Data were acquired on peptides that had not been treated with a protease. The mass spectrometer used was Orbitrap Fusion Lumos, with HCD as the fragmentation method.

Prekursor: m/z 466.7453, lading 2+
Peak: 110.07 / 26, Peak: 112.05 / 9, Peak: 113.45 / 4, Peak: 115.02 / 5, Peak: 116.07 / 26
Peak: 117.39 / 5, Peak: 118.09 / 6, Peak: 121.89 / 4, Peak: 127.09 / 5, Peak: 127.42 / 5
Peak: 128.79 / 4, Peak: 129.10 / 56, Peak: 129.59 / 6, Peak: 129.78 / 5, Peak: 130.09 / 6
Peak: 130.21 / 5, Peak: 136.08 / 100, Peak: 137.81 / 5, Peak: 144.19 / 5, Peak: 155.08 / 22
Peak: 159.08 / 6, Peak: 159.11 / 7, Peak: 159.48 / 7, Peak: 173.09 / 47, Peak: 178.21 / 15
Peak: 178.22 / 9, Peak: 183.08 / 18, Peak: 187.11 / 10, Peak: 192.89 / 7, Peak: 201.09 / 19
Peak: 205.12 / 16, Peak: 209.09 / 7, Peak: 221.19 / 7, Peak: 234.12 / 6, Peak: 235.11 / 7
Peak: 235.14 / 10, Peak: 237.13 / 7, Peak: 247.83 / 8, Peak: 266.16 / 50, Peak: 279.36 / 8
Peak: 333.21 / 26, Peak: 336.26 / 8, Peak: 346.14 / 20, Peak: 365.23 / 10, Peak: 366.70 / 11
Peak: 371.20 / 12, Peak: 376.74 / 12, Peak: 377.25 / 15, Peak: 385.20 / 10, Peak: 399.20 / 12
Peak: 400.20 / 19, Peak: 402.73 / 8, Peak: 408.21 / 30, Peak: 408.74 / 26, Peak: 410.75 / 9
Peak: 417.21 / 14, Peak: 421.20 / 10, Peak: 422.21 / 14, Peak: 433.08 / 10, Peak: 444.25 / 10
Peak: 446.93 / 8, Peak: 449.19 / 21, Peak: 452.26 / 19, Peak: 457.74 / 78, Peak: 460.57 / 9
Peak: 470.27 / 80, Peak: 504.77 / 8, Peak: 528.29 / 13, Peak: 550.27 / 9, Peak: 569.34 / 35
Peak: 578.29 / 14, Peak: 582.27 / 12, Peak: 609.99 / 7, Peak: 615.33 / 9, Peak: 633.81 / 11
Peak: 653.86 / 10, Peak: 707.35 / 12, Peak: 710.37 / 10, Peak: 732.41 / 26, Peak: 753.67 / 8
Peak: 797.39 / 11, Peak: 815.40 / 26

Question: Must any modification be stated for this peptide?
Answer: No, there is none to report.

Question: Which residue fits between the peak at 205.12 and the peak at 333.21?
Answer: A residue mass of 128.09, that of lysine (K), matches the observed gap of 128.09.

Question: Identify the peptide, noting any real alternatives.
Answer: EAYVHKSV
Est. probability: 99%

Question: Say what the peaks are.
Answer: [(110.07, "imm. H"), (118.09, "y1"), (136.08, "imm. Y"), (173.09, "a2"), (183.08, "b2-18"), (187.11, "y2-18"), (201.09, "b2"), (205.12, "y2"), (235.11, "internal AY"), (237.13, "internal VH"), (266.16, "internal HK"), (333.21, "y3"), (346.14, "b3-18"), (365.23, "internal VHK"), (366.70, "y6^2+"), (399.20, "b7-18^2+"), (400.20, "internal YVH"), (408.21, "b7^2+"), (452.26, "y4-18"), (457.74, "parent-18^2+"), (470.27, "y4"), (528.29, "internal YVHK"), (569.34, "y5"), (582.27, "b5-18"), (710.37, "b6-18"), (732.41, "y6"), (797.39, "b7-18"), (815.40, "b7")]

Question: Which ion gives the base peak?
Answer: m/z 136.08 is identified as imm. Y, representing the immonium ion of tyrosine.

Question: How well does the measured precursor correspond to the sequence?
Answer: Taking 466.7454 as the calculated m/z, the error equals -0.3 ppm.

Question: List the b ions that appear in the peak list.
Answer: b2 and b7.

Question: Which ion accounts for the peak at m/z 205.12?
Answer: Peak m/z 205.12 -> y2: the last 2 residues (SV), charge 1+.